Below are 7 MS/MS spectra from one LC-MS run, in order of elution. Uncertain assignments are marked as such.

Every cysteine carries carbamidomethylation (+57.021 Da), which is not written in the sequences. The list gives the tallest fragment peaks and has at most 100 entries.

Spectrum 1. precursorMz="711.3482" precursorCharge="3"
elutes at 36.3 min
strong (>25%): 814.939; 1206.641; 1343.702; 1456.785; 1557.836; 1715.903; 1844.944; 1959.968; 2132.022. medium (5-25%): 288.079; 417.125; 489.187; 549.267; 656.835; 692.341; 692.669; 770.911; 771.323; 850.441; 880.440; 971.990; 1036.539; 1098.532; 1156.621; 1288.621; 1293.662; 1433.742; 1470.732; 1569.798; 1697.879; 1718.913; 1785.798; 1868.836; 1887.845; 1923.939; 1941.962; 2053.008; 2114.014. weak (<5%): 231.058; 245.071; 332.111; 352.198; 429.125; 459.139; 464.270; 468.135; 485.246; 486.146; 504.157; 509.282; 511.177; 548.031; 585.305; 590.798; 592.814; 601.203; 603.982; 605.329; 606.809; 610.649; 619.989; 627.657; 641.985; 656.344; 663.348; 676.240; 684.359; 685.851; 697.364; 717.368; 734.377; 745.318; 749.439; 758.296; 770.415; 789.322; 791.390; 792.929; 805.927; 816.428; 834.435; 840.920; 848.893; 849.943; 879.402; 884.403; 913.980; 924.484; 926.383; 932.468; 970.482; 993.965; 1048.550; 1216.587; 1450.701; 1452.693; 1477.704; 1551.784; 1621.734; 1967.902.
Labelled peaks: 880.440 [y8], 1036.539 [y9], 1206.641 [y11], 1343.702 [y12], 1456.785 [y13], 1557.836 [y14], 814.939 [y15++], 1715.903 [y16], 1844.944 [y17], 1959.968 [y18], 692.341 [y19+++], 288.079 [b3], 417.125 [b4], 504.157 [b5], 676.240 [b7], 789.322 [b8], 926.383 [b9], 1785.798 [b17], 663.348 [y12-H2O++], 770.415 [y14-H2O++], 770.911 [y14-NH3++], 805.927 [y15-H2O++], 1697.879 [y16-H2O], 849.943 [y16-NH3++], 1941.962 [y18-H2O], 486.146 [b5-H2O], 884.403 [b17-H2O++], 1868.836 [b18-H2O], 1967.902 [b19-H2O], 2132.022 [p], 231.058 [int(DD)], 332.111 [int(DES)], 352.198 [int(TIH)], 464.270 [int(HGLR)], 850.441 [y16-NH3++ isotope]
Candidate: GDDESATIHGLRPGSEYTVK (confidence 99%)
Modified residues: none

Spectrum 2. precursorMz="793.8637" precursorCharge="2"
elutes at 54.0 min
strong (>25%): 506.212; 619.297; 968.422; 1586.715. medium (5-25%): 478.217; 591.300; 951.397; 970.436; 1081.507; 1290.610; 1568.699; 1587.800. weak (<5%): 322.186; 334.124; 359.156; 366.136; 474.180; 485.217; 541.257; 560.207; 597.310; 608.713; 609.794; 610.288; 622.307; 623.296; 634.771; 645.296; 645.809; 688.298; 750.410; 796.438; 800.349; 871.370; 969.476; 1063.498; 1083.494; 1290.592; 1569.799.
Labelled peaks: 871.370 [y7], 968.422 [y8], 1081.507 [y9], 541.257 [y9++], 506.212 [b4], 619.297 [b5], 951.397 [y8-NH3], 1063.498 [y9-H2O], 478.217 [a4], 591.300 [a5], 1586.715 [p], 322.186 [int(AHL)], 485.217 [int(LPNC)]
Candidate: (-17.03)-QWAHLPNCTSAYR (confidence 99%)
Modified residues: cyclisation to pyroglutamate on the N-terminus

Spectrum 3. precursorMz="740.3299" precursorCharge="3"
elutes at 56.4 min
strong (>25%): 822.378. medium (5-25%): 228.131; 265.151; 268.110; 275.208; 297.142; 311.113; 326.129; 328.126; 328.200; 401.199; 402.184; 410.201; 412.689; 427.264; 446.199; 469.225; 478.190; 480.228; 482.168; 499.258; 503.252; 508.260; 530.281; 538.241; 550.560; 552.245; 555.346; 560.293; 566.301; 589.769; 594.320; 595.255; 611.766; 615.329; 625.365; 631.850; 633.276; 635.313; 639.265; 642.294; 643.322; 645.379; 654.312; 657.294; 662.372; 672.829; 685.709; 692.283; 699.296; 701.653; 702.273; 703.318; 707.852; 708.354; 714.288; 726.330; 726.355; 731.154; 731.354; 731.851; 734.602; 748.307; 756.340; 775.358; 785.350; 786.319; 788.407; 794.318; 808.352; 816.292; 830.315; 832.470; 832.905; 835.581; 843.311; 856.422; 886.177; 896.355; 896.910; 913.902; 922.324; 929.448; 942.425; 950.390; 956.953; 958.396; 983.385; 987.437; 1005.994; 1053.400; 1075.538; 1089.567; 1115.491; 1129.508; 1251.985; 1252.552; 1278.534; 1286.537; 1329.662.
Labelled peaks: 822.378 [y7], 635.313 [y11++], 469.225 [b4], 402.184 [b7++], 950.390 [b8], 699.296 [b12++], 1252.552 [y11-NH3], 785.350 [b7-H2O], 786.319 [b7-NH3]
Candidate: MHSINGYM(+15.99)YGNLPGLTM(+15.99)CK (confidence 60%); alternatively another sequence or form (confidence 40%)

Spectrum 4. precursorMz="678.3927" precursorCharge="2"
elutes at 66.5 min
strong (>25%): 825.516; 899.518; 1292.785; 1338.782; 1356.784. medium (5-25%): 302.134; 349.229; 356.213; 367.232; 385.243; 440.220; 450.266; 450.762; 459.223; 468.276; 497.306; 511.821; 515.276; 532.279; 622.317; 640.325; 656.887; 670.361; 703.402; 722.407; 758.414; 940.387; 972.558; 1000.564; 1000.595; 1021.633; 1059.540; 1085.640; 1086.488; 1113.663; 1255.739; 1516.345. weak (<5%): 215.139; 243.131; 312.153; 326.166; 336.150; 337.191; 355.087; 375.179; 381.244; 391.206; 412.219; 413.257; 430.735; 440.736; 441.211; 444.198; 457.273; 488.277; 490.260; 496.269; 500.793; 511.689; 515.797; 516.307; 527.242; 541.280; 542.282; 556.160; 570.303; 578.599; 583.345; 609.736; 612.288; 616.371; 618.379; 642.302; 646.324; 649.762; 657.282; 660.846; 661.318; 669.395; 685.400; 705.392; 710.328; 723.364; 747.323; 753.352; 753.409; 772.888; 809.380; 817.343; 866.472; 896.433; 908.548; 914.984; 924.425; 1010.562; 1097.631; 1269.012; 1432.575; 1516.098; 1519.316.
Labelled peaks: 703.402 [y6], 899.518 [y8], 450.266 [y8++], 1000.564 [y9], 500.793 [y9++], 1113.663 [y10], 243.131 [b2], 356.213 [b3], 457.273 [b4], 685.400 [y6-H2O], 215.139 [a2], 669.395 [p-H2O++], 412.219 [int(TPVN)], 440.220 [int(PVNE)]
Candidate: LEITPVNESLLK (confidence 90%)
Modified residues: none

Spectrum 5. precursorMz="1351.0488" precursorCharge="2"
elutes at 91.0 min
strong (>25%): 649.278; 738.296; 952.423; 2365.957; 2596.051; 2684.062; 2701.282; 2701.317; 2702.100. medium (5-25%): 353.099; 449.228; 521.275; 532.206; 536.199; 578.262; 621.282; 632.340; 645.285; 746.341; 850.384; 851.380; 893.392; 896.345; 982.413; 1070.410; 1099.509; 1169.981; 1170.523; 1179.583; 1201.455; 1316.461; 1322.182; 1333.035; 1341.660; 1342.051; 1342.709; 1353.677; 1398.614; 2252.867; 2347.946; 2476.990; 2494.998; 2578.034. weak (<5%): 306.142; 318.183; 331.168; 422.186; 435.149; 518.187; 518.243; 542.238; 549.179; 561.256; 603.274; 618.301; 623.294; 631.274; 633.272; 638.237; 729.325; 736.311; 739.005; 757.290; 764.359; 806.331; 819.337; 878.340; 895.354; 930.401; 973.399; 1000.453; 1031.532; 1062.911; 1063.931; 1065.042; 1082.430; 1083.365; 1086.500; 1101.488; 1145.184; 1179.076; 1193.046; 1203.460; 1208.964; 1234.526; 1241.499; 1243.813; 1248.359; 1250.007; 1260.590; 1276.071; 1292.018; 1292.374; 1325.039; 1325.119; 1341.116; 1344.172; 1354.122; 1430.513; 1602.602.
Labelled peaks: 449.228 [y4], 578.262 [y5], 738.296 [y6], 851.380 [y7], 952.423 [y8], 1099.509 [y9], 1170.523 [y10], 306.142 [b3], 536.199 [b5], 649.278 [b6], 736.311 [b7], 896.345 [b8], 1070.410 [b10], 1201.455 [b11], 1316.461 [b12], 1430.513 [b13], 1602.602 [b15], 2252.867 [b20], 2365.957 [b21], 2494.998 [b22], 2596.051 [b23], 518.187 [b5-H2O], 631.274 [b6-H2O], 878.340 [b8-H2O], 2347.946 [b21-H2O], 2476.990 [b22-H2O], 2578.034 [b23-H2O], 621.282 [a6], 1342.051 [p-H2O++], 435.149 [int(GFDD)], 532.206 [int(CEIE)]
Candidate: TGFDDISCSSMDNTAFTLCEIETS (confidence 99%)
Modified residues: only the fixed ones

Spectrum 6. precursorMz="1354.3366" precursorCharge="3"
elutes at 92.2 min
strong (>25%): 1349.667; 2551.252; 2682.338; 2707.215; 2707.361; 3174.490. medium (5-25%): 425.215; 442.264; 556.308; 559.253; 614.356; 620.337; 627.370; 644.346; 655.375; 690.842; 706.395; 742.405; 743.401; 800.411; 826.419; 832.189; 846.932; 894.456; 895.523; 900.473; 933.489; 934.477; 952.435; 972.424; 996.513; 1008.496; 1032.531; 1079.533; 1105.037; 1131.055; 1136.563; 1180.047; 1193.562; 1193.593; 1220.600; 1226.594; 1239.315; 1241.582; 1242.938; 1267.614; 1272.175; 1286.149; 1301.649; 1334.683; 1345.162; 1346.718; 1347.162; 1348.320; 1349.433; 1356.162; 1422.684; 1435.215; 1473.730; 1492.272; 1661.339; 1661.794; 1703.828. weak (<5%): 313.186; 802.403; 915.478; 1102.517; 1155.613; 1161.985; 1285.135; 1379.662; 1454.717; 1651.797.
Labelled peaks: 894.456 [y8], 1008.496 [y9], 1079.533 [y10], 1136.563 [y11], 1193.593 [y12], 1379.662 [y13], 846.932 [y16++], 996.513 [y19++], 1703.828 [y33++], 313.186 [b3], 655.375 [b6], 742.405 [b7], 2682.338 [b26], 1131.055 [y22-H2O++], 1334.683 [b13-H2O], 1651.797 [b16-NH3], 2551.252 [b25-H2O], 1348.320 [p-H2O+++], 442.264 [int(VTQL)]
Candidate: NVVTQLSPPTDLSTQSNADTGELTVLWGGANTPDITGYK (confidence 90%)
Modified residues: none

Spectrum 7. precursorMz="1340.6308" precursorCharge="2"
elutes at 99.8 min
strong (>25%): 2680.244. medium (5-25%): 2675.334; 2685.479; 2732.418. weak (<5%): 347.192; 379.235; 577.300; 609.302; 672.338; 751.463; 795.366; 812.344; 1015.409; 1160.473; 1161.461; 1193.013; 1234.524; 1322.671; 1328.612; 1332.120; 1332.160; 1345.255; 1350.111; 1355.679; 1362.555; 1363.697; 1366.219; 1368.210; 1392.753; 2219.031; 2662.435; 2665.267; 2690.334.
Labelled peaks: 347.192 [y3], 1160.473 [y10], 2219.031 [y19], 609.302 [b5], 795.366 [b7], 1332.120 [p-NH3++], 2680.244 [p]
Candidate: FNTVFGEWILIEAFSDDEGYAEK (confidence 60%); alternatively another sequence or form (confidence 40%)

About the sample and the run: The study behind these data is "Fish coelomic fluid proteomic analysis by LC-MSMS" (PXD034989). Proteins were proteolysed with trypsin. Spectrometer: timsTOF Pro.